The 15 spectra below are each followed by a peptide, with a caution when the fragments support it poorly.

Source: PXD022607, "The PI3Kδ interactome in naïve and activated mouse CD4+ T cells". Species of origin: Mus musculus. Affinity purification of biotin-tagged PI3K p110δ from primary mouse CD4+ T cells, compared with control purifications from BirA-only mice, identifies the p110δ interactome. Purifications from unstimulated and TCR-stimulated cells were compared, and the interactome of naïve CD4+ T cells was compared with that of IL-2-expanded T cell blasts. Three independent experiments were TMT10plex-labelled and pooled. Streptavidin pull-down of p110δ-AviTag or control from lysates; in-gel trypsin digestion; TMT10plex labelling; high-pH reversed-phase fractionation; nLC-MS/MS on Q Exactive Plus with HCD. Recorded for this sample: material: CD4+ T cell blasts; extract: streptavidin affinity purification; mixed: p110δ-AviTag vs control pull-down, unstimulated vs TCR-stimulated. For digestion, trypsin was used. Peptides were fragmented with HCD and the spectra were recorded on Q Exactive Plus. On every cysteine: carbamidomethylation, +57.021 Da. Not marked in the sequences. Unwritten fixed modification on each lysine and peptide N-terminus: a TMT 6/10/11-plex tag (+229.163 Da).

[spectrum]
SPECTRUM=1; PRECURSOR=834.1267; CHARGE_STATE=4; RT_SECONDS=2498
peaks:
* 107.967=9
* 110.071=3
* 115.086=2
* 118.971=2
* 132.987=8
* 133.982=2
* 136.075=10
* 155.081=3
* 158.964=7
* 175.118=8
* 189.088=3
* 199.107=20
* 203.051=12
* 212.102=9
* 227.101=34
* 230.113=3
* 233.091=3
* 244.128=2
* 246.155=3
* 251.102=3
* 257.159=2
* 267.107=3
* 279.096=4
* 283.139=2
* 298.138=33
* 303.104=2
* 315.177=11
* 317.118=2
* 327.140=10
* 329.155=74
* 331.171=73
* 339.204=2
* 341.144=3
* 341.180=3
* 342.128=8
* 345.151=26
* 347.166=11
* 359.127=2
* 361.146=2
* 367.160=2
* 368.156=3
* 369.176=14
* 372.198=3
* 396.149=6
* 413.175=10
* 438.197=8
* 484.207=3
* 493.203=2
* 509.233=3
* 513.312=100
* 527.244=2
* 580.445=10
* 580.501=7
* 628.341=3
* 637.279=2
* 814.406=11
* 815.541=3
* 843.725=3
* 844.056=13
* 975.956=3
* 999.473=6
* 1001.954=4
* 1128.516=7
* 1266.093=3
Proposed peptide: no confident match

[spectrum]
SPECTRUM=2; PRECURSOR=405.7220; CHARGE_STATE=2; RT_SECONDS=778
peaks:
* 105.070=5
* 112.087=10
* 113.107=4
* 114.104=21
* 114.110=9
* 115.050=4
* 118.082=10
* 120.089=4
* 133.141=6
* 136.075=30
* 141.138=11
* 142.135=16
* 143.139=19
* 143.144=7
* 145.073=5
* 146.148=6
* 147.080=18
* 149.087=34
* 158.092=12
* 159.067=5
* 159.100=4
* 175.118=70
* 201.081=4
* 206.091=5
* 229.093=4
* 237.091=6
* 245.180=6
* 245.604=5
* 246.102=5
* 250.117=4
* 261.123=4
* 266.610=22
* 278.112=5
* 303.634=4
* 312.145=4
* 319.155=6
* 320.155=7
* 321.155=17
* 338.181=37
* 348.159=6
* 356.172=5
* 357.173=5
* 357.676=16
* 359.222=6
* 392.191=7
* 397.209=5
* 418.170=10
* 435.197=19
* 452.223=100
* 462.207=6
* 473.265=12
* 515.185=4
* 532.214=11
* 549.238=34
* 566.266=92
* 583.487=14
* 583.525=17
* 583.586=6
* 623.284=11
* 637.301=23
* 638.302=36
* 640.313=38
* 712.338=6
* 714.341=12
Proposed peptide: unassigned

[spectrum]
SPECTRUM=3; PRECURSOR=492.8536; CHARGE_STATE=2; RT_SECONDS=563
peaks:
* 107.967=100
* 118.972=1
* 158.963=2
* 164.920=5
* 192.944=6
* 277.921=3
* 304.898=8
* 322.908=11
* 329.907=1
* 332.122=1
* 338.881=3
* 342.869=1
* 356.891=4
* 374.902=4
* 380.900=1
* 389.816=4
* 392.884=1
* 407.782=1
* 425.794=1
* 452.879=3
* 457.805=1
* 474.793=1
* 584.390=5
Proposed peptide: no peptide assigned

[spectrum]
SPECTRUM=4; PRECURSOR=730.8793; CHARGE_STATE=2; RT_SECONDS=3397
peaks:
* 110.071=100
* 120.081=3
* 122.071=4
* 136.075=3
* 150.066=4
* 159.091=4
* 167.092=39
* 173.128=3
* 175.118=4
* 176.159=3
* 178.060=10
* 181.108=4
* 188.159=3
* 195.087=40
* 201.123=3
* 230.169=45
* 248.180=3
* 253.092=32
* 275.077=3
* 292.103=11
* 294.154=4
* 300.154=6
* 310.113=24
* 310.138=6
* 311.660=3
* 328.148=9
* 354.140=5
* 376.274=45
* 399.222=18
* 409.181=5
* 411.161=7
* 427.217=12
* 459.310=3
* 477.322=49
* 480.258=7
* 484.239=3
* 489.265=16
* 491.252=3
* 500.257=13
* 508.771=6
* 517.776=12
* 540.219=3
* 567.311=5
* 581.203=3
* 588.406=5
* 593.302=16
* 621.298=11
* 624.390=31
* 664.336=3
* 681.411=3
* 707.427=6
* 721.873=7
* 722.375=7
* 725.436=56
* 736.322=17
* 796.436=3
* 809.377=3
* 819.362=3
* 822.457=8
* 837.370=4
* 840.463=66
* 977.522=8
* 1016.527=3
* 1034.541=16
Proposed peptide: no reliable match

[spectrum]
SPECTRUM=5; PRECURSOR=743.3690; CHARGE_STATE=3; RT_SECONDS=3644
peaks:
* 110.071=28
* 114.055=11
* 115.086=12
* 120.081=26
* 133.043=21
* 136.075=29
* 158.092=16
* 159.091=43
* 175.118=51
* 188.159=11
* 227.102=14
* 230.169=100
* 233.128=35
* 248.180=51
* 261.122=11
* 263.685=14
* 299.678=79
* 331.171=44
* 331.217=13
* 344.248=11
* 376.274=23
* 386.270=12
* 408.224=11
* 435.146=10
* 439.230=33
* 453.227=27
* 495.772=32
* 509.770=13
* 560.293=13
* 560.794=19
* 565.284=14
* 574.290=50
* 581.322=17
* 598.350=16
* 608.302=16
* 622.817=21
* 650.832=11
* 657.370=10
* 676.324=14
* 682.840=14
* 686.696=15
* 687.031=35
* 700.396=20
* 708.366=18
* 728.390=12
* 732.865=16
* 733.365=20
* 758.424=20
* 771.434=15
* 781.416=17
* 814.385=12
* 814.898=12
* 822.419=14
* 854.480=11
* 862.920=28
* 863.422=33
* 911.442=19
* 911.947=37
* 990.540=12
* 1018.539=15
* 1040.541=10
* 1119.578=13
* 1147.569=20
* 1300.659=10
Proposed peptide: not identified

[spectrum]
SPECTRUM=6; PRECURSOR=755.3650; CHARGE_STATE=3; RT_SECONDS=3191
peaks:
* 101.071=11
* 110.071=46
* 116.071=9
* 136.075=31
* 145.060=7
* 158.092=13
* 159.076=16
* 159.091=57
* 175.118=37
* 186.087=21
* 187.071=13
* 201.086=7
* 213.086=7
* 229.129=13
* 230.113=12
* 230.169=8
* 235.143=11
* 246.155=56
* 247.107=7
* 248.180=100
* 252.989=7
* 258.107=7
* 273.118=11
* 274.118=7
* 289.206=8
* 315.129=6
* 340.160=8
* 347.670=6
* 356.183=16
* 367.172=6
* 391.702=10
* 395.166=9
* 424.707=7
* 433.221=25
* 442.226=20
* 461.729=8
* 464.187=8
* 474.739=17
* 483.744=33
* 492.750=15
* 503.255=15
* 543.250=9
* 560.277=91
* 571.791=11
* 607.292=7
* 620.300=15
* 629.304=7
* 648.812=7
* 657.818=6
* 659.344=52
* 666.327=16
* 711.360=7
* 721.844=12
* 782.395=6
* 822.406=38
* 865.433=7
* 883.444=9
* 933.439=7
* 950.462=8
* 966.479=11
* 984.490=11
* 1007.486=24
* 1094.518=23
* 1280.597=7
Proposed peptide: not identified

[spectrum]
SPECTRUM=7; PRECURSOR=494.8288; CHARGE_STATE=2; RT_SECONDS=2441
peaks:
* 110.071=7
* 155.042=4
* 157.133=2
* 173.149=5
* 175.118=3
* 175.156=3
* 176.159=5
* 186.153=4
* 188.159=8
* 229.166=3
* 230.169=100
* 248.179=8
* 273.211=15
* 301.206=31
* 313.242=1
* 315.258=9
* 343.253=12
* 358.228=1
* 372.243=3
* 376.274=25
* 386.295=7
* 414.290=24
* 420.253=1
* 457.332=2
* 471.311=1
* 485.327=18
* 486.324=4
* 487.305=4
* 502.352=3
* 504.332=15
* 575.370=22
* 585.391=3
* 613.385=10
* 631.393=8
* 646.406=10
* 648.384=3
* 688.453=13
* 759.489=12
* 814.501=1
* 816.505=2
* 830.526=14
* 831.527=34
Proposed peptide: unidentified

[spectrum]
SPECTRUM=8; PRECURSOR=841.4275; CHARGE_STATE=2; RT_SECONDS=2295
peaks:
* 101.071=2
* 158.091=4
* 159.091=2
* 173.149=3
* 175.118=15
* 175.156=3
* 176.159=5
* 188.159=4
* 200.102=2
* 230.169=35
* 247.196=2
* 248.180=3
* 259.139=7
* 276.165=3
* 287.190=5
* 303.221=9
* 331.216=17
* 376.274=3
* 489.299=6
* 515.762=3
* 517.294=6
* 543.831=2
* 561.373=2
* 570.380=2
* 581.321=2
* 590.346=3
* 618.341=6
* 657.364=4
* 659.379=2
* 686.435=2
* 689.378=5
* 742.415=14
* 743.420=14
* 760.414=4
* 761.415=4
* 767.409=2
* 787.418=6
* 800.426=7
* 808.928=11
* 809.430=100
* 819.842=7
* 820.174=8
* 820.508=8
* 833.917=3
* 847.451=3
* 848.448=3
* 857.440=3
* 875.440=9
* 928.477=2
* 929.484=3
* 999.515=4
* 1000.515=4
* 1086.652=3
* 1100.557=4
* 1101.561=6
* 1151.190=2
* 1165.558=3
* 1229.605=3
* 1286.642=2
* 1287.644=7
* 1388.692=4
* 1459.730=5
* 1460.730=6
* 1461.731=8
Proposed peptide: TWTAADM(+15.99)AAQITR as its M+1 isotope
Estimated confidence: tentative
Alternative assignments: TWTAADM(+15.99)AAEITR, tentative
Assigned peaks, assuming the first:
* 175.118 = y1
* 276.165 = y2
* 659.379 = y6
* 331.216 = b1
* 517.294 = b2
* 618.341 = b3
* 689.378 = b4
* 760.414 = b5
* 875.440 = b6
* 158.091 = y1-NH3
* 259.139 = y2-NH3
* 742.415 = y7-CH4SO
* 857.440 = y8-CH4SO
* 928.477 = y9-CH4SO
* 999.515 = y10-CH4SO
* 1100.557 = y11-CH4SO
* 1286.642 = y12-CH4SO
* 303.221 = a1
* 489.299 = a2
* 590.346 = a3
* 847.451 = a6
* 808.928 = parent-CH4SO++
* 101.071 = immonium Q
* 159.091 = immonium W
* 230.169 = cleaved tag
* 743.420 = y7-CH4SO isotope
* 761.415 = b5 isotope
* 809.430 = parent-CH4SO++ isotope
* 848.448 = a6 isotope
* 929.484 = y9-CH4SO isotope
* 1000.515 = y10-CH4SO isotope
* 1101.561 = y11-CH4SO isotope
* 1287.644 = y12-CH4SO isotope

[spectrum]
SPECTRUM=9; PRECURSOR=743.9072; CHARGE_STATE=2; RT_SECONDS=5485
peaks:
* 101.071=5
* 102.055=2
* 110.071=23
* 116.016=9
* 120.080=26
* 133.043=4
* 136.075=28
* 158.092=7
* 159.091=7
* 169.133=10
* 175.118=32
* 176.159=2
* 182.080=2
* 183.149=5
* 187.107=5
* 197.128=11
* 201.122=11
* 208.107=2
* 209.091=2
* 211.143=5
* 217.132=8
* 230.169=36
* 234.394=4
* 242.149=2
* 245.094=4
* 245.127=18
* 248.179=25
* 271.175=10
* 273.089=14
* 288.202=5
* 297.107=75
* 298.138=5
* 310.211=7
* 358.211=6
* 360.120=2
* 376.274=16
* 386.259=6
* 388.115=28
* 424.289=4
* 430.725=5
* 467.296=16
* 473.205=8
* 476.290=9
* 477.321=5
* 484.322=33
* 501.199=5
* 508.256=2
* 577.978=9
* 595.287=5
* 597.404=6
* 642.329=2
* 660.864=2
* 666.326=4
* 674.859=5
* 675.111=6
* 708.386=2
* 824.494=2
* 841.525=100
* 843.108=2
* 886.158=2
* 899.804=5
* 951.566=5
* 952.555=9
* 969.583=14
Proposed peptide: unassigned

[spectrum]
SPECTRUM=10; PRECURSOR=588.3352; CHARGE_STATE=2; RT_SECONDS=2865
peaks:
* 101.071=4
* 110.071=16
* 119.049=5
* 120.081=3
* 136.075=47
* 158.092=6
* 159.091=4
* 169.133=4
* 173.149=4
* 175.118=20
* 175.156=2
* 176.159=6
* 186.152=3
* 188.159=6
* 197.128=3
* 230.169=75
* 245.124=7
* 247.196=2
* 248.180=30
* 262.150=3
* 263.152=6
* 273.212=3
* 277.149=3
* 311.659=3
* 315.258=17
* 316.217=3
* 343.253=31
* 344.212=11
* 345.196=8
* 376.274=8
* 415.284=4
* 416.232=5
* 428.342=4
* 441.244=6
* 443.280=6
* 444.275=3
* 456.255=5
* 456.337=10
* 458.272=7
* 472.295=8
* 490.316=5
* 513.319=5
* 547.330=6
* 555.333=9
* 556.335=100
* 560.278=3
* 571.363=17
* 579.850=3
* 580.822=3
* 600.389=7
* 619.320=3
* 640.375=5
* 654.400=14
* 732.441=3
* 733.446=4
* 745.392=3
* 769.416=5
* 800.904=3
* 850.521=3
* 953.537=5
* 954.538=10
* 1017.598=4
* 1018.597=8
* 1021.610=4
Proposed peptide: LEM(+15.99)VPVSR
Estimated confidence: good
Assigned peaks:
* 175.118 = y1
* 262.150 = y2
* 458.272 = y4
* 343.253 = b1
* 472.295 = b2
* 158.092 = y1-NH3
* 245.124 = y2-NH3
* 441.244 = y4-NH3
* 640.375 = y6-CH4SO
* 769.416 = y7-CH4SO
* 555.333 = b3-CH4SO
* 654.400 = b4-CH4SO
* 850.521 = b6-CH4SO
* 315.258 = a1
* 556.335 = parent-CH4SO++
* 230.169 = cleaved tag

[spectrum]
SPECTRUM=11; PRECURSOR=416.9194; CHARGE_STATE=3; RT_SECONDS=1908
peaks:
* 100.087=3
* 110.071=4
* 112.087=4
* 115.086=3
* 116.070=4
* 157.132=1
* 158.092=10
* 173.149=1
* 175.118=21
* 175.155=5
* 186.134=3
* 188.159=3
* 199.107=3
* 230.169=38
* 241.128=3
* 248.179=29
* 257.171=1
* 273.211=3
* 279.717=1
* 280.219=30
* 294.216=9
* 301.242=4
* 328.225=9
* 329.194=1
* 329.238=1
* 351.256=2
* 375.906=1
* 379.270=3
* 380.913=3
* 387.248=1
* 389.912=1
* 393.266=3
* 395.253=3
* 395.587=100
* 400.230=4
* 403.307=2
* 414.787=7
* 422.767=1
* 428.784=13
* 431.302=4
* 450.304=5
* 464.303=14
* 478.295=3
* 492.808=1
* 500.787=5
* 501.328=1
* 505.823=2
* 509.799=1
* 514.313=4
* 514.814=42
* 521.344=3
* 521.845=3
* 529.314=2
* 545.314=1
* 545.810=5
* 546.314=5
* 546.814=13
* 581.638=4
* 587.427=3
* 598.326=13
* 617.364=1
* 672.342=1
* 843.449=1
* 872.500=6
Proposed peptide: KPTAAM(+15.99)R
Estimated confidence: tentative
Assigned peaks:
* 175.118 = y1
* 587.427 = b1
* 294.216 = b1++
* 393.266 = b3++
* 428.784 = b4++
* 464.303 = b5++
* 158.092 = y1-NH3
* 329.194 = y3-CH4SO
* 400.230 = y4-CH4SO
* 598.326 = y6-CH4SO
* 395.587 = parent-CH4SO+++
* 112.087 = immonium R-NH3
* 230.169 = cleaved tag

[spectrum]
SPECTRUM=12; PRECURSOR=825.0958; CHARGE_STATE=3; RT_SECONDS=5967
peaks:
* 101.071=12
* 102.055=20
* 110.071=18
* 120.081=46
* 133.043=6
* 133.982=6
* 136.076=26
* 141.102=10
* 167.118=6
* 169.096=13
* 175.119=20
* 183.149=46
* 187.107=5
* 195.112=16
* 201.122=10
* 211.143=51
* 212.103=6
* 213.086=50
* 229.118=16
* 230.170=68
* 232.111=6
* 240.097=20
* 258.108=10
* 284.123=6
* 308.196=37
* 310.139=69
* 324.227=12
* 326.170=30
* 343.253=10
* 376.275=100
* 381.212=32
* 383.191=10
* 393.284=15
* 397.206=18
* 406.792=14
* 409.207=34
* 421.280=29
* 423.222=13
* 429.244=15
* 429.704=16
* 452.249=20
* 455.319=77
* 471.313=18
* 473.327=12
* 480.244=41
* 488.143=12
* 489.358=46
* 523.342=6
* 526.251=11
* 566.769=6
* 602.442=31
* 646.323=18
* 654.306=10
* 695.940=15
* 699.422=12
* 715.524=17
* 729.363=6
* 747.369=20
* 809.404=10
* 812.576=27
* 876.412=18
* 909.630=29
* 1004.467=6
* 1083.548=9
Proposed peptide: unknown

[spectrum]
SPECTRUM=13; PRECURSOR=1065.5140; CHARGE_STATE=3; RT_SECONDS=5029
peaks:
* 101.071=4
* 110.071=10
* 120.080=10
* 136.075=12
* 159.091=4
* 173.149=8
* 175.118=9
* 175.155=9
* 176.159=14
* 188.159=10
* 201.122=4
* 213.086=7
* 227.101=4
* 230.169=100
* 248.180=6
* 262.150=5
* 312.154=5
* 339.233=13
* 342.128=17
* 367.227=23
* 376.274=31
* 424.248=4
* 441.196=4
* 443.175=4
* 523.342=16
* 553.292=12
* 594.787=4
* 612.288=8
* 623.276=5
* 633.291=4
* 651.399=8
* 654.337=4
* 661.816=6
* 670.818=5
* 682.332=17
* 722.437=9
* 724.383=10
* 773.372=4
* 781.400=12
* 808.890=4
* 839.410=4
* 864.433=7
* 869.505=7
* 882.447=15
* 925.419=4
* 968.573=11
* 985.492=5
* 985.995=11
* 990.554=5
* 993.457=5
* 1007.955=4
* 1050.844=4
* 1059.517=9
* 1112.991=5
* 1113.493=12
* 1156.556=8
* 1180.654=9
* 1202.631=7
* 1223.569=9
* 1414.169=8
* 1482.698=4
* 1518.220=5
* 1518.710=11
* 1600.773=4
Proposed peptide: no confident match

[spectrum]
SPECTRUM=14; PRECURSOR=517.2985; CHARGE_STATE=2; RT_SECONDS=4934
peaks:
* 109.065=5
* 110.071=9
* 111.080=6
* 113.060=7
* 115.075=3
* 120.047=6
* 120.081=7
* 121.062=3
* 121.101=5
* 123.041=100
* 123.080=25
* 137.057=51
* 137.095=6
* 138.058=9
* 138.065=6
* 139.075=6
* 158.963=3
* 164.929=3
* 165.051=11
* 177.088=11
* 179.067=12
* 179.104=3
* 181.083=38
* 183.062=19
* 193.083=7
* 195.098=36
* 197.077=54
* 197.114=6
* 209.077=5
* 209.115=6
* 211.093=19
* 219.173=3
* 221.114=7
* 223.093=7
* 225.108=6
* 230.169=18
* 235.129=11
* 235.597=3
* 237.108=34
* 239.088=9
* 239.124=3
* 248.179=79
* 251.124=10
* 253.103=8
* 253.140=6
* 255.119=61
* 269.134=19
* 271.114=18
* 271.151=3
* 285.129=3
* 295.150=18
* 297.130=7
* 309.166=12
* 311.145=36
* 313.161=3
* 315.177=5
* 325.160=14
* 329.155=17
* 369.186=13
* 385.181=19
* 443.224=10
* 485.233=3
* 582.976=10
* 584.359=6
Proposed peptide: no peptide assigned

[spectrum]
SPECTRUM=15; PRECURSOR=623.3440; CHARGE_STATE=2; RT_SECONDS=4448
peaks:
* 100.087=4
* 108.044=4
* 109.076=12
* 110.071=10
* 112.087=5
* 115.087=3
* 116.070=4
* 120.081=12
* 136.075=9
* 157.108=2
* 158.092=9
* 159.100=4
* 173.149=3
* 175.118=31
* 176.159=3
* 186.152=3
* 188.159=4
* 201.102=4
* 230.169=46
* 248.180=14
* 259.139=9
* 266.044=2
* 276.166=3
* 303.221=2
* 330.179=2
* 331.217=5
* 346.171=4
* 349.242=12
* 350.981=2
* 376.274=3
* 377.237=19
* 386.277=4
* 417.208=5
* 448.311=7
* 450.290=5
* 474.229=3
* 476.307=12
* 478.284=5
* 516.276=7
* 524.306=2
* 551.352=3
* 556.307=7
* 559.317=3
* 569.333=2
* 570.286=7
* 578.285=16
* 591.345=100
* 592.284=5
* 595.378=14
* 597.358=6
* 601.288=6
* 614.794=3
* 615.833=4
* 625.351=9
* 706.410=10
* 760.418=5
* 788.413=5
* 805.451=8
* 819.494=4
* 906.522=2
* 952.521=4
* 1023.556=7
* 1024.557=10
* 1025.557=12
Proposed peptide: FVFM(+15.99)LSTR
Estimated confidence: tentative
Assigned peaks:
* 175.118 = y1
* 276.166 = y2
* 377.237 = b1
* 476.307 = b2
* 157.108 = y1-H2O
* 158.092 = y1-NH3
* 259.139 = y2-NH3
* 346.171 = y3-NH3
* 559.317 = y5-CH4SO
* 706.410 = b4-CH4SO
* 819.494 = b5-CH4SO
* 906.522 = b6-CH4SO
* 952.521 = b6-H2O
* 349.242 = a1
* 448.311 = a2
* 595.378 = a3
* 591.345 = parent-CH4SO++
* 112.087 = immonium R-NH3
* 120.081 = immonium F
* 230.169 = cleaved tag